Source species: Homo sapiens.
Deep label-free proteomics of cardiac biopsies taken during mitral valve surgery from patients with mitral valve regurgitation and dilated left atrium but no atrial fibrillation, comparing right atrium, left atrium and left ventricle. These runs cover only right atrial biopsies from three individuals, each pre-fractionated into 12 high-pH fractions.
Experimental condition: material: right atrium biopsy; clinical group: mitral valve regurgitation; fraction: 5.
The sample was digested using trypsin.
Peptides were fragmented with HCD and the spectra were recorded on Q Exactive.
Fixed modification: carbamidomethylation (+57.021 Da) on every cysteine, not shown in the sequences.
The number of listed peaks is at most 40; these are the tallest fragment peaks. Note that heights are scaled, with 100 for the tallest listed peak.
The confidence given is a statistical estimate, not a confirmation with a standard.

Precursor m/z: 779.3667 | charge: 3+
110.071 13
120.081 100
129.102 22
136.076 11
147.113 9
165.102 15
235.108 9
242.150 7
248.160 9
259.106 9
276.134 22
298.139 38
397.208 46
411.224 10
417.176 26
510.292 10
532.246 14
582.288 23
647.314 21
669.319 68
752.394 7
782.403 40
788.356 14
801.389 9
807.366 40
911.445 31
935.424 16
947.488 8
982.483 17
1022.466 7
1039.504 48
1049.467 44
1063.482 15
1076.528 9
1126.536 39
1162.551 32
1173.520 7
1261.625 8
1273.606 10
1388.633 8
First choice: FQKENPGFDFSGAEISGNYTK 99%
Theoretical neutral mass: 2335.0757 Da; Precursor error: +1.1 ppm; Matched intensity: 65%; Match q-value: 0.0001; Organism: Homo sapiens; Precursor neutral mass: 2335.078 Da
Peak labels:
110.071 13 n/a
120.081 100 F immonium
129.102 22 y1-H2O+
136.076 11 Y immonium
147.113 9 y1+
165.102 15 n/a
235.108 9 int. FS
242.150 7 n/a
248.160 9 y2+
259.106 9 b2-NH3+
276.134 22 b2+
298.139 38 n/a
397.208 46 n/a
411.224 10 y3+
417.176 26 int. PGFD
510.292 10 n/a
532.246 14 b9++
582.288 23 y5+
647.314 21 b5+
669.319 68 y6+
752.394 7 n/a
782.403 40 y7+
788.356 14 y15-NH3++
801.389 9 b7+
807.366 40 n/a
911.445 31 y8+
935.424 16 n/a
947.488 8 n/a
982.483 17 y9+
1022.466 7 n/a
1039.504 48 y10+
1049.467 44 n/a
1063.482 15 b9+
1076.528 9 n/a
1126.536 39 y11+
1162.551 32 n/a
1173.520 7 n/a
1261.625 8 n/a
1273.606 10 y12+
1388.633 8 y13+